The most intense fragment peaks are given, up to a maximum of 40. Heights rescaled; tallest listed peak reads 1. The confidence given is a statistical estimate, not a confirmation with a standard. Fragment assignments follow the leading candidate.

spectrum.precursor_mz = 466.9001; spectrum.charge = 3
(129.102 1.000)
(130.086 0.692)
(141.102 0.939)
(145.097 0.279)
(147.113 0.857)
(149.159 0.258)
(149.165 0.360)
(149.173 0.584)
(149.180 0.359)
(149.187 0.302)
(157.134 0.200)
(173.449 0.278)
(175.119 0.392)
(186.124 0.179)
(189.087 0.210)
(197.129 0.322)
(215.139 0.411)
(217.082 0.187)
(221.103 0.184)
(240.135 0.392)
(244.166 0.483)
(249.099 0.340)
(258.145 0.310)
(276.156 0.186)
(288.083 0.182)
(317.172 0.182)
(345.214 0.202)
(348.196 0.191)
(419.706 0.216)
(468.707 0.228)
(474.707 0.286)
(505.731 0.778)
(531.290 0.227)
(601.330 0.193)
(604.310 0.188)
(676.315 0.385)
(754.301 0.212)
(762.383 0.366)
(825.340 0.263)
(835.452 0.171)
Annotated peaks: y1 +K at 147.113, y2 +E at 276.156, y6 at 676.315, b7^2 at 419.706, b9^2 +GD at 505.731, y1-H2O at 129.102, y1-NH3 at 130.086, y2-H2O at 258.145, b2-NH3 at 240.135, internal-DGD at 288.083
ID: K(cam)ALESHDGDIEK
Est. probability: 40%
Competing matches: KALESH(cam)DGDIEK, 30%; (cam)-KALESHDGDIEK, 20%
Positional isomers that this scan does not fully resolve.
Protein match: Elongation factor Ts (tsf, Q8R600)
Residues: 25-36
Precursor neutral mass: 1397.678 Da

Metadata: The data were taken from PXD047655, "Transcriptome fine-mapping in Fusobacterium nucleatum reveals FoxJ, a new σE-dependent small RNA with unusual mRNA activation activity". Material from Fusobacterium nucleatum subsp. nucleatum ATCC 23726 was analysed. Digested with trypsin. Instrument and fragmentation method: Orbitrap Fusion, HCD.